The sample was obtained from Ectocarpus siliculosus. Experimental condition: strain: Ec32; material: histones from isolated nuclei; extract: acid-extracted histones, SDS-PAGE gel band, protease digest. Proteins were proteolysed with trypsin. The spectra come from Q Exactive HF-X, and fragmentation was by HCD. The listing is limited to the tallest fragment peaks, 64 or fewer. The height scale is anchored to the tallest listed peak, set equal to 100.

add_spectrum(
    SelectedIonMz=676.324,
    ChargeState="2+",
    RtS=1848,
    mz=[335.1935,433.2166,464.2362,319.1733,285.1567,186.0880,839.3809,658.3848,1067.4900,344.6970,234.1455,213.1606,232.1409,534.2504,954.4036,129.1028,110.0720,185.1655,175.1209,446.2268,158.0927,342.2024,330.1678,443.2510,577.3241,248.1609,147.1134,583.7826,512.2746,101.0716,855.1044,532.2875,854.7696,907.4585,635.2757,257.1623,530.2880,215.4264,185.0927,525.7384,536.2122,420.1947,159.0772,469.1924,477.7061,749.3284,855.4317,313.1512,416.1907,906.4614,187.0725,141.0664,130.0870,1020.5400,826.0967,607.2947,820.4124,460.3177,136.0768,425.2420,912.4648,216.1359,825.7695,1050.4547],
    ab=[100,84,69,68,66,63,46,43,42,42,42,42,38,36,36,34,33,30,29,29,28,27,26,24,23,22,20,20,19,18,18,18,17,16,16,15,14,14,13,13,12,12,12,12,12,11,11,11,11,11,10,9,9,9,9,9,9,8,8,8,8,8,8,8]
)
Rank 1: NAVIDC[Trioxidation]RVNSGR - 0.90
Calculated mass: 1350.6310 Da
Explained intensity: 49%
Bond coverage: 10 of 11
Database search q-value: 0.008
Protein: Adhesin domain-containing protein (Esi_0024_0144, D8LJ91)
Measured neutral mass: 1350.633 Da
Residues the ladder does not order: N1-A2
Ions assigned:
433.22 y4+
319.17 y3+
285.16 b3+
186.09 b2+
839.38 y7+
1067.49 y9+
344.70 y6++
213.16 internal VI
232.14 y2+
534.25 y9++
954.40 y8+
185.17 internal VI-CO
175.12 y1+
158.09 a2+
583.78 y10++
532.29 y5+
257.16 a3+
525.74 y9-NH3++
536.21 internal IDC[Trioxidation]R
420.19 y7++
469.19 y8-NH3++
477.71 y8++
416.19 y4-NH3+